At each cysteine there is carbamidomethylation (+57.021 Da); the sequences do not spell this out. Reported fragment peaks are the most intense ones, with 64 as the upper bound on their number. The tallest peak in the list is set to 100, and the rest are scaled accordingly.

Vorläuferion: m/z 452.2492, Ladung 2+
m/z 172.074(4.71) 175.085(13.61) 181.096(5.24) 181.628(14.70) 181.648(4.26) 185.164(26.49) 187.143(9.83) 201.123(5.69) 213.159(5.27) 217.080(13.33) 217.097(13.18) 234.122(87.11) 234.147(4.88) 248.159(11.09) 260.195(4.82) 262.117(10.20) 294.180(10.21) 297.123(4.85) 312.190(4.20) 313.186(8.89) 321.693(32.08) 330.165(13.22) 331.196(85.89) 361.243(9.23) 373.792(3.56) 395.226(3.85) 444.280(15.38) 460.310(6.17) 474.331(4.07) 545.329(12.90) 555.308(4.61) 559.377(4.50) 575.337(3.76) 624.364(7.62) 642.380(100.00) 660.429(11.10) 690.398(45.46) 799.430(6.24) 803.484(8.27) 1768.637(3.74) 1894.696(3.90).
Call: NFPTLPSK, 99%
Formula: C42H66N10O12; Calculated monoisotopic mass: 902.4862 Da; Matched intensity: 58%; Source protein: Bile pigment transporter 1 (BPT1, P14772); Position in protein: 64-71; Order taken from the database: P6-K8
What each peak is: a(2) at 234.122; b(2) at 262.117; PTL-H2O internal at 294.180; PTL internal at 312.190; y(3)-H2O at 313.186; y(6)++ at 321.693; y(3) at 331.196; y(7)++ at 395.226; y(4) at 444.280; y(5) at 545.329; y(6)-H2O at 624.364; y(6) at 642.380

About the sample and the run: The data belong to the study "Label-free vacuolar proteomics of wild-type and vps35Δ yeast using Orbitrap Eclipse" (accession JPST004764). organism=Saccharomyces cerevisiae. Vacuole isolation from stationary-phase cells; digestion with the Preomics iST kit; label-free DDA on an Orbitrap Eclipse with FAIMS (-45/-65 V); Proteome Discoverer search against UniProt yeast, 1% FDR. The sample: strain: BY4741; material: isolated vacuoles; genotype: vps35 deletion; time: stationary phase. The digesting enzyme was trypsin. Instrument: Orbitrap Eclipse, HCD.